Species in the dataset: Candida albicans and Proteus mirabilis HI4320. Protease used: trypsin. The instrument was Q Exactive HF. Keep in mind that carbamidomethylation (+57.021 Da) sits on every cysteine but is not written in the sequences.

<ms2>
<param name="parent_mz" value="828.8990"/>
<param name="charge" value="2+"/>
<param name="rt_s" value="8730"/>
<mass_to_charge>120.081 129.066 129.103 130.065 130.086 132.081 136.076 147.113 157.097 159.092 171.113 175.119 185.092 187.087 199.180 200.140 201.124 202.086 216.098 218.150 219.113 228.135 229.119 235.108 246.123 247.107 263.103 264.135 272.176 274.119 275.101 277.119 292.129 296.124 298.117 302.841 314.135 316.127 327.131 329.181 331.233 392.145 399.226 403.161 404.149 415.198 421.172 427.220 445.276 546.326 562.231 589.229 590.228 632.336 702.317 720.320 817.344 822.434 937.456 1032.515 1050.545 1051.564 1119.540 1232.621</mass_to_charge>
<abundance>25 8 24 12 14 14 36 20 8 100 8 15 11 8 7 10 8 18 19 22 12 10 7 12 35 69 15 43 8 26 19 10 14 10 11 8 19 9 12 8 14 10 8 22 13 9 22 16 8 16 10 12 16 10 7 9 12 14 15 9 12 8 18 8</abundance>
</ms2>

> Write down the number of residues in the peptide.
Length: 13 residues.

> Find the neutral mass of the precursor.
1655.783 Da, obtained as 2 × (m/z − 1.00728).

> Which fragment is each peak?
120.081 is imm. F; 129.103 is y1-H2O; 130.086 is y1-NH3; 136.076 is imm. Y; 147.113 is y1; 159.092 is imm. W; 200.140 is y2-H2O; 201.124 is y2-NH3; 216.098 is internal TN; 218.150 is y2; 228.135 is internal NI; 229.119 is internal LD; 235.108 is internal DF-CO; 263.103 is internal DF; 264.135 is a2; 274.119 is b2-H2O; 275.101 is b2-NH3; 277.119 is internal FE; 292.129 is b2; 298.117 is internal EW-H2O; 316.127 is internal EW; 329.181 is y6-H2O^2; 331.233 is y3; 392.145 is internal DFE; 403.161 is b3-H2O; 415.198 is internal WLD; 421.172 is b3; 445.276 is y4; 546.326 is y5; 590.228 is b4-NH3; 702.317 is b5-H2O; 817.344 is b6-H2O; 822.434 is y7; 937.456 is y8; 1050.545 is y9

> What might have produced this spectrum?
1. QYEWLDFETNIAK, 99%

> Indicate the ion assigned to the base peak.
Ion: imm. W. m/z: 159.092. Corresponds to the immonium ion of tryptophan.

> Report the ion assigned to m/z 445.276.
Assignment for m/z 445.276: y4, i.e. the last 4 residues (NIAK), charge 1+.

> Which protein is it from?
Phage protein (PMI3474, B4F2P1, Proteus mirabilis), residues 305 to 317.